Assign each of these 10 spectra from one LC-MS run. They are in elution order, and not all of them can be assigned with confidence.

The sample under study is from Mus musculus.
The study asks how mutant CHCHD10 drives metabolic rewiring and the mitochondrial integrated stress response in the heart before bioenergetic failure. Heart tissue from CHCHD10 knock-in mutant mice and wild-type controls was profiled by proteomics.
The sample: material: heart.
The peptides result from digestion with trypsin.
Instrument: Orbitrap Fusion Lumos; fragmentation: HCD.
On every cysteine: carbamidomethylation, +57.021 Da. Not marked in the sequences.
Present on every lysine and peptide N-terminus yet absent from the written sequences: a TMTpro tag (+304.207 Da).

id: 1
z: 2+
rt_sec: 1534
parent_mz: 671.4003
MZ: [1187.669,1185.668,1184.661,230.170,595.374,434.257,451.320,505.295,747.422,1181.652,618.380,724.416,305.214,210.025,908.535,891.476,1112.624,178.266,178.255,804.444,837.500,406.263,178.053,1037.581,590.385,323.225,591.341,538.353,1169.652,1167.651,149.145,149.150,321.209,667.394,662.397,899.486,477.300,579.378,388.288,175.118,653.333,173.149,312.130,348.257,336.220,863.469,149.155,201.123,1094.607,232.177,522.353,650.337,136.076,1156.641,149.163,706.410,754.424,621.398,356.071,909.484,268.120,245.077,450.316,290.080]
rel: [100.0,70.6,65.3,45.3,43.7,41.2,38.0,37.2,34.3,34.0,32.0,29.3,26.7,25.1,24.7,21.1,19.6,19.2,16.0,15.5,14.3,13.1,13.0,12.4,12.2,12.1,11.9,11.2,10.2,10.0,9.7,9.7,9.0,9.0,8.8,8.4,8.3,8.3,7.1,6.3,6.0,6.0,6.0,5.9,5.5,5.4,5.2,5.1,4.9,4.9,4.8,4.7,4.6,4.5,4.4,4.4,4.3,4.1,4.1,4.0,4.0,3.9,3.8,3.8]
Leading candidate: EAIEGSK
Confidence: 0.99
Ions assigned: 595.374 (y3), 434.257 (b1), 451.320 (y1), 505.295 (b2), 747.422 (b4), 618.380 (b3), 724.416 (y4), 305.214 (tag ion), 908.535 (y6), 891.476 (b6), 804.444 (b5), 837.500 (y5), 406.263 (a1), 590.385 (a3), 538.353 (y2), 662.397 (precursor-H2O++), 477.300 (a2), 706.410 (y4-H2O)

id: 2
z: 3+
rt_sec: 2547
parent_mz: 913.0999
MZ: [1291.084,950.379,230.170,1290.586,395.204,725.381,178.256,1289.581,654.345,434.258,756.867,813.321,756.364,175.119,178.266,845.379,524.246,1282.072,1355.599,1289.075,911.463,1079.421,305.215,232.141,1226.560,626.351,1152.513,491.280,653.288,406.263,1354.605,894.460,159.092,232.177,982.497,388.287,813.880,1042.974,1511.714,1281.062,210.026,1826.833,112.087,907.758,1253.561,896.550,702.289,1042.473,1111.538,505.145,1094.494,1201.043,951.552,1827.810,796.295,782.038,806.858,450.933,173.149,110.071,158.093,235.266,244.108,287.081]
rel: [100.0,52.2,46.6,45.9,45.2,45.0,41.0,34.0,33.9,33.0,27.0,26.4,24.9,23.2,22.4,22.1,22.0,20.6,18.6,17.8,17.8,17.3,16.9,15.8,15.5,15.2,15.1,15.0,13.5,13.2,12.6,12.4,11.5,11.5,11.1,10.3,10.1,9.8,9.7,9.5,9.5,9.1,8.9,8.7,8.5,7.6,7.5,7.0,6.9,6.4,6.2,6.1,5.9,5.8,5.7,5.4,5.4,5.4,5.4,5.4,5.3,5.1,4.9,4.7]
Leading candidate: EGYAWAEDKEHCEEYGR
Confidence: 0.99
Ions assigned: 950.379 (y7), 395.204 (y3), 725.381 (b4), 654.345 (b3), 434.258 (b1), 756.867 (y9++ M+1), 813.321 (y6), 756.364 (y9++), 175.119 (y1), 524.246 (y4), 911.463 (b5), 1079.421 (y8), 305.215 (tag ion), 232.141 (y2), 1226.560 (b8), 626.351 (a3), 1152.513 (y16++), 491.280 (b2), 653.288 (y5), 406.263 (a1), 894.460 (b10++), 159.092 (imm. W), 982.497 (b6), 813.880 (y10++), 1042.974 (y14++ M+1), 1511.714 (y9), 1826.833 (y12), 112.087 (imm. R-NH3), 1042.473 (y14++), 1111.538 (b7), 796.295 (y6-NH3), 110.071 (imm. H), 158.093 (y1-NH3)

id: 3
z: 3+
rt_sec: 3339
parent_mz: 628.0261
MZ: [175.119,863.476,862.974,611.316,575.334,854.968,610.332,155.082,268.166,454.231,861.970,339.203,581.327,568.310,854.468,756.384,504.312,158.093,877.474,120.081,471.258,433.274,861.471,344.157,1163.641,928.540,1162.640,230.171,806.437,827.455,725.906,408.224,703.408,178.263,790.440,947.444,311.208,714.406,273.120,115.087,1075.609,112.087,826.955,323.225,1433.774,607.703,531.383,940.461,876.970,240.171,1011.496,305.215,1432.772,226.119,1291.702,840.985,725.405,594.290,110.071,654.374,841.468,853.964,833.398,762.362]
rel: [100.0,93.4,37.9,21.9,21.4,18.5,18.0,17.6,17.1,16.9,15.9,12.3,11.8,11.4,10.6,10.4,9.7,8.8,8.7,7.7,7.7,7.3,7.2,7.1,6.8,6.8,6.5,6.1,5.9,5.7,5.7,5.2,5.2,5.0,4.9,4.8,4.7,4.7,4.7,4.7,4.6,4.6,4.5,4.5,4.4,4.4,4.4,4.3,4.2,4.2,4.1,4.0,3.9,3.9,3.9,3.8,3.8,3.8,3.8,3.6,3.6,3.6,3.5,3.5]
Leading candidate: QAAQSFTLRPVGFR
Confidence: 0.90
Ions assigned: 175.119 (y1), 575.334 (y5), 581.327 (y10-H2O++), 504.312 (b2), 158.093 (y1-NH3), 120.081 (imm. F), 433.274 (b1), 1163.641 (y10-NH3 M+1), 928.540 (y8-NH3), 1162.640 (y10-NH3), 725.906 (y13++ M+1), 703.408 (b4), 790.440 (b5), 714.406 (y6-NH3), 1075.609 (y9-NH3), 112.087 (imm. R-NH3), 1433.774 (y13-NH3 M+1), 305.215 (tag ion), 1432.772 (y13-NH3), 725.405 (y13++), 654.374 (b9++)

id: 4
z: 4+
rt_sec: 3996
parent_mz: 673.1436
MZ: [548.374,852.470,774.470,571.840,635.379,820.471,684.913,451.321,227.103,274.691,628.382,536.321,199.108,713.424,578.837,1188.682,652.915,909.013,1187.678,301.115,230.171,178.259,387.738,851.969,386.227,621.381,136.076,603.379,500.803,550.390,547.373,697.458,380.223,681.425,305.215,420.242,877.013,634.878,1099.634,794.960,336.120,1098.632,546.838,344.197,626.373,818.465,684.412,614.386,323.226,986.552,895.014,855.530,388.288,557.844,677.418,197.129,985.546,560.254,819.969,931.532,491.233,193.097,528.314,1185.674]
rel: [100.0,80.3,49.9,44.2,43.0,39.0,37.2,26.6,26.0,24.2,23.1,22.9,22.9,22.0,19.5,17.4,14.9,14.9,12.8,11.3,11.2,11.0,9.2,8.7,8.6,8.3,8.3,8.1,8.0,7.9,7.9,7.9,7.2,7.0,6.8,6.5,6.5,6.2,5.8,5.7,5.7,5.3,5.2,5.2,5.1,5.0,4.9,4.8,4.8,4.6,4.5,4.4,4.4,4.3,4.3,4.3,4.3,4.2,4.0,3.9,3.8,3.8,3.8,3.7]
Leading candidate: KGM[Oxidation]NTLVGYDLVPEPK
Confidence: 0.99
Ions assigned: 548.374 (y2), 852.470 (b10++), 774.470 (y4), 635.379 (b6++), 684.913 (b7++), 451.321 (y1), 227.103 (internal-PE), 274.691 (y2++), 199.108 (internal-PE-CO), 713.424 (b8++), 578.837 (b5++), 909.013 (b11++), 387.738 (y4++), 136.076 (imm. Y), 305.215 (tag ion), 794.960 (b9++), 336.120 (internal-GYD), 626.373 (b6-H2O++), 855.530 (y5-H2O), 677.418 (y3), 197.129 (internal-VP), 528.314 (b4++)

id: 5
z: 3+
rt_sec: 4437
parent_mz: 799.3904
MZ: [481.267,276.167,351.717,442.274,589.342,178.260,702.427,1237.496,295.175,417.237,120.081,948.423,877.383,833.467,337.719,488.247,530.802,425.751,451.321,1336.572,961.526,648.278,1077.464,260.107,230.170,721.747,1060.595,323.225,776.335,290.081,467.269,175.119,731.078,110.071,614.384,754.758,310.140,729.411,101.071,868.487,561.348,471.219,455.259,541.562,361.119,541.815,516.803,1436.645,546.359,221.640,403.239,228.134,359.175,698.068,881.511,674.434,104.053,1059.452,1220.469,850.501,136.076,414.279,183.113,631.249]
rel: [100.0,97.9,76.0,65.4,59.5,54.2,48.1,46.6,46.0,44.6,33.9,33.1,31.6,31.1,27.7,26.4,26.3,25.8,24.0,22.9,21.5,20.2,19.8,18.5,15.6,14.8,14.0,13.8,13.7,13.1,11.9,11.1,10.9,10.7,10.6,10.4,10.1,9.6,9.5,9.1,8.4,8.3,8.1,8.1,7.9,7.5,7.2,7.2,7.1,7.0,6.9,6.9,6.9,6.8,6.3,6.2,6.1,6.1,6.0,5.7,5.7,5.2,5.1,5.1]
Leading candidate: HFIMQVVCEATQCPDTR
Confidence: 0.99
Ions assigned: 481.267 (b5++), 276.167 (y2), 351.717 (b3++), 442.274 (b1), 589.342 (b2), 702.427 (b3), 1237.496 (y10), 295.175 (b2++), 417.237 (b4++), 120.081 (imm. F), 948.423 (y8), 877.383 (y7), 833.467 (b4), 488.247 (y4), 530.802 (b6++), 1336.572 (y11), 961.526 (b5), 648.278 (y5), 1077.464 (y9), 260.107 (internal-MQ), 1060.595 (b6), 776.335 (y6), 290.081 (internal-CE), 175.119 (y1), 110.071 (imm. H), 101.071 (imm. Q), 561.348 (a2), 471.219 (y4-NH3), 361.119 (internal-CEA), 221.640 (b1++), 228.134 (internal-QV), 359.175 (internal-MQV), 674.434 (a3), 104.053 (imm. M), 1059.452 (y9-H2O), 1220.469 (y10-NH3), 414.279 (a1), 631.249 (y5-NH3)

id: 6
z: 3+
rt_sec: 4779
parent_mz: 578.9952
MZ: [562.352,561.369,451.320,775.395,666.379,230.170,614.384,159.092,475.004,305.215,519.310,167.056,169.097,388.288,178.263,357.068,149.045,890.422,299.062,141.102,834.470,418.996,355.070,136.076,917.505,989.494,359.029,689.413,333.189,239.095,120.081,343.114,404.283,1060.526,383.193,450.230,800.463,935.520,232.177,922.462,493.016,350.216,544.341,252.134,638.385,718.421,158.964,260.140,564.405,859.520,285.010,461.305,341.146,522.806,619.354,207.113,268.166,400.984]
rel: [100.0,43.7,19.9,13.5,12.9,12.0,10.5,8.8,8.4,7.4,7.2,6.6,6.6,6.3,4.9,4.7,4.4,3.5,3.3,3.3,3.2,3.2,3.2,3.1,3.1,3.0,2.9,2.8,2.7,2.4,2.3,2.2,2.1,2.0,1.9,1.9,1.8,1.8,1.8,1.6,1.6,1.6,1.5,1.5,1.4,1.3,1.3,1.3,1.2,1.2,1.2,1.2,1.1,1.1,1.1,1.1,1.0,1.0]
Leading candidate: VDFPATWYK
Confidence: 0.99
Ions assigned: 451.320 (y1), 666.379 (b3), 614.384 (y2), 159.092 (imm. W), 305.215 (tag ion), 519.310 (b2), 834.470 (b5), 136.076 (imm. Y), 917.505 (b6-H2O), 120.081 (imm. F), 404.283 (b1), 800.463 (y3), 935.520 (b6), 638.385 (a3)

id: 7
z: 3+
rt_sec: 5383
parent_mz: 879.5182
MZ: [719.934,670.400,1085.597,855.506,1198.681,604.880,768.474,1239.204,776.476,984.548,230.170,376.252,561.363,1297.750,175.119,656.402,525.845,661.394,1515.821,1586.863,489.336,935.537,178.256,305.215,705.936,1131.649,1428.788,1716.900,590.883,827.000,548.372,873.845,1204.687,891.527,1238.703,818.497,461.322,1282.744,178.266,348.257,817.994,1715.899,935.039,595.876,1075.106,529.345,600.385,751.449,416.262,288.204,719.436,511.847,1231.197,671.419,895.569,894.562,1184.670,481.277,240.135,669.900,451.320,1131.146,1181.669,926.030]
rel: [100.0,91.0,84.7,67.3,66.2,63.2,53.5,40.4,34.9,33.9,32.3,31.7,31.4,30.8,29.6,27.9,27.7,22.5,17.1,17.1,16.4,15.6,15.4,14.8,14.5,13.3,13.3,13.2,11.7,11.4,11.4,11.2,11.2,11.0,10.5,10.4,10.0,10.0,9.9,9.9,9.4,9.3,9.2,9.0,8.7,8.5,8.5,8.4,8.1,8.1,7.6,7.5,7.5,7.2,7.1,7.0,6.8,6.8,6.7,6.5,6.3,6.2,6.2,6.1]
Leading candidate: ALKEASMVITESPAALQLR
Confidence: 0.99
Ions assigned: 719.934 (b8++), 670.400 (b7++), 1085.597 (y10), 855.506 (y8), 1198.681 (y11), 604.880 (b6++), 768.474 (y7), 776.476 (b9++), 984.548 (y9), 376.252 (b1), 561.363 (b5++), 1297.750 (y12), 175.119 (y1), 525.845 (b4++), 661.394 (b7-H2O++), 1515.821 (y14), 1586.863 (y15), 489.336 (b2), 935.537 (b12++ M+1), 305.215 (tag ion), 1131.649 (y18++ M+1), 1428.788 (y13), 1716.900 (y16 M+1), 827.000 (b10++), 873.845 (precursor-NH3+++), 891.527 (b11++), 818.497 (b10-H2O++ M+1), 461.322 (b3++), 348.257 (a1), 817.994 (b10-H2O++), 1715.899 (y16), 935.039 (b12++), 595.876 (b6-H2O++), 529.345 (y4), 600.385 (y5), 751.449 (y7-NH3), 416.262 (y3), 288.204 (y2), 671.419 (y6), 481.277 (internal-PAALQ), 240.135 (internal-PAA), 1131.146 (y18++), 926.030 (b12-H2O++)

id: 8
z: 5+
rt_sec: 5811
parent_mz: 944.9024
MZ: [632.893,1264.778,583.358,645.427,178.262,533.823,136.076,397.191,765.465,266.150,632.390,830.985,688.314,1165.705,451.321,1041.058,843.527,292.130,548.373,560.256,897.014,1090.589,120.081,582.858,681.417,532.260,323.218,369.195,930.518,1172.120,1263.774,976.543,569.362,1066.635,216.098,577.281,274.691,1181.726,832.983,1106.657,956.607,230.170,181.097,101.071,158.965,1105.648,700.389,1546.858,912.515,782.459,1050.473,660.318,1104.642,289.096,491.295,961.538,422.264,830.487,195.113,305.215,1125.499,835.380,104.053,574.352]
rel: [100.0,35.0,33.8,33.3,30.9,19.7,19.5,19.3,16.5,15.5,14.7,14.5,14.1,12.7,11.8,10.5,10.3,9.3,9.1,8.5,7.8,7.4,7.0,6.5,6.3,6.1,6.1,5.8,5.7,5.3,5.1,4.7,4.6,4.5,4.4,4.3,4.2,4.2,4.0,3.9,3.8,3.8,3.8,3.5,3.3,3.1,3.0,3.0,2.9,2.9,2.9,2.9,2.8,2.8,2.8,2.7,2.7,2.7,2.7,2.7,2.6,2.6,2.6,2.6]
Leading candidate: KAEEVVPPAMYQFSQYVCQQTGLEM[Oxidation]PQLPTPPK
Confidence: 0.90
Ions assigned: 632.893 (b6++), 1264.778 (b6), 583.358 (b5++), 645.427 (y3), 533.823 (b4++), 136.076 (imm. Y), 397.191 (internal-PPAM), 765.465 (b9++), 266.150 (internal-PPA), 830.985 (b10++), 688.314 (internal-PPAMYQ), 1165.705 (b5), 451.321 (y1), 843.527 (y5), 292.130 (internal-YQ), 548.373 (y2), 560.256 (internal-PPAMY), 120.081 (imm. F), 582.858 (y8-NH3++), 681.417 (b7++), 323.218 (y3++), 976.543 (b12++), 1066.635 (b4), 216.098 (internal-SQ), 274.691 (y2++), 1181.726 (y8), 956.607 (y6), 101.071 (imm. Q), 912.515 (b11++), 289.096 (internal-CQ), 422.264 (y5++), 195.113 (internal-PP), 305.215 (tag ion), 104.053 (imm. M), 574.352 (b5-H2O++)

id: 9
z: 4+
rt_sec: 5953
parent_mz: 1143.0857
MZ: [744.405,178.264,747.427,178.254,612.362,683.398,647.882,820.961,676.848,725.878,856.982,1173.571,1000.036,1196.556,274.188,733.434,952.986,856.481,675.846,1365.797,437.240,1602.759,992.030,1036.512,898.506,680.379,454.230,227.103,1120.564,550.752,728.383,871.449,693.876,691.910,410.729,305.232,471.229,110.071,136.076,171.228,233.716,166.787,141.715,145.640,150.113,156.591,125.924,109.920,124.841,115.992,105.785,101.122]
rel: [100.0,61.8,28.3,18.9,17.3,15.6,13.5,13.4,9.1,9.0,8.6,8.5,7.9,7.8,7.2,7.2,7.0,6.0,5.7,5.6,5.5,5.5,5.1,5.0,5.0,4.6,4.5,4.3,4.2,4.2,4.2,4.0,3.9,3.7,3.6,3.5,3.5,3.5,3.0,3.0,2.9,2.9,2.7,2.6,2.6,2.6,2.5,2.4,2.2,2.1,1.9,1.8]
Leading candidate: KEIEDAAQFATADPEPPLEELGYHIYSSDPPFEVR
Confidence: 0.90
Ions assigned: 744.405 (y6), 747.427 (b8++), 612.362 (b5++), 683.398 (b7++), 647.882 (b6++), 820.961 (b9++), 856.982 (b10++ M+1), 1000.036 (b13++), 1196.556 (y10), 274.188 (y2), 856.481 (b10++), 1365.797 (b7), 437.240 (internal-EPPL), 1602.759 (y28++), 227.103 (internal-PE), 110.071 (imm. H), 136.076 (imm. Y)

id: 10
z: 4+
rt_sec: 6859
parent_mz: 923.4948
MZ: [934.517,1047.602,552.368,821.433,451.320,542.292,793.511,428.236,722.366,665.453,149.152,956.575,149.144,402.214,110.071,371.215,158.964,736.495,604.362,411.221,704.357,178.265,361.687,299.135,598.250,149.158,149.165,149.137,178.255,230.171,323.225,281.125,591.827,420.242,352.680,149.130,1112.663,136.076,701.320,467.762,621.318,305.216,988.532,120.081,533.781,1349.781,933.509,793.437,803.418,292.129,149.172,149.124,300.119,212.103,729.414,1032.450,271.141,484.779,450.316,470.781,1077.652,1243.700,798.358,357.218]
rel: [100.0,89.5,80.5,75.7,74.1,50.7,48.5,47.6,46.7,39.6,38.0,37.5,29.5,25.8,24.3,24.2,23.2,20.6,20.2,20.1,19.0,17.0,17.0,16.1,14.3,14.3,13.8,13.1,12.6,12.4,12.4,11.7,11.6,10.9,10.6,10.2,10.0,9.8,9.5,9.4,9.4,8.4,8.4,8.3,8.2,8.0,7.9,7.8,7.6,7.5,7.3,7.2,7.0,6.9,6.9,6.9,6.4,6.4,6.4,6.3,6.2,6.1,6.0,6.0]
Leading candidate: DSNTVLLPSNPSDVTSM[Oxidation]VAQAMGVYGALTK
Confidence: 0.70
Next best: DSNTVLLPSNPSDVTSMVAQAM[Oxidation]GVYGALTK (0.20)
Too few site-determining ions to place the modification firmly.
Ions assigned, assuming the first: 934.517 (b6), 1047.602 (b7), 552.368 (y2), 821.433 (b5), 451.320 (y1), 793.511 (y5), 722.366 (b4), 665.453 (y3), 956.575 (y6), 736.495 (y4), 704.357 (b4-H2O), 299.135 (internal-PSN), 598.250 (internal-PSNPSD), 281.125 (internal-PSN-H2O), 420.242 (b1), 1112.663 (y8), 136.076 (imm. Y), 621.318 (b3), 305.216 (tag ion), 793.437 (a5), 803.418 (b5-H2O), 292.129 (internal-YGA), 300.119 (internal-PSD), 212.103 (internal-NP), 271.141 (internal-AQA), 1243.700 (y9)